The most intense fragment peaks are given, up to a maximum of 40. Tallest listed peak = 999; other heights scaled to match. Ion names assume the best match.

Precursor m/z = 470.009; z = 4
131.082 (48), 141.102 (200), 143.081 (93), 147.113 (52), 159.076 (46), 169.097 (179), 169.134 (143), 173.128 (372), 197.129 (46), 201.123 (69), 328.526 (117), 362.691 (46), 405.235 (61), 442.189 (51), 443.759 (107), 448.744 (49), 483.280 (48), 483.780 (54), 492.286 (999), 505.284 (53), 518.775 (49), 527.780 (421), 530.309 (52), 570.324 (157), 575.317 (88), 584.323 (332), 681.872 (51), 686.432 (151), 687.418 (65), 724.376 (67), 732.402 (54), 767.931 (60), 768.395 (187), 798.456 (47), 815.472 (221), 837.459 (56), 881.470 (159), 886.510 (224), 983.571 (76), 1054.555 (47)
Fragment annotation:
* 681.872 = y12²⁺
* 732.402 = y13²⁺ +T
* 201.123 = b2 +SI
* 173.128 = a2
Putative peptide: SIAAATGFVKKDQLGKNE
Match probability: 60%
Runners-up: none found
Precursor neutral mass: 1876.007 Da

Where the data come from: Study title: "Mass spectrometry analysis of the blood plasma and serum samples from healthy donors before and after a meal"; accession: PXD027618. The analysed material came from Homo sapiens. Experimental condition: material: blood serum; clinical group: healthy; extract: endogenous peptides (below 10 kDa ultrafiltrate, C18 desalted). Enzyme: none (no digestion step). Instrument = Q Exactive HF.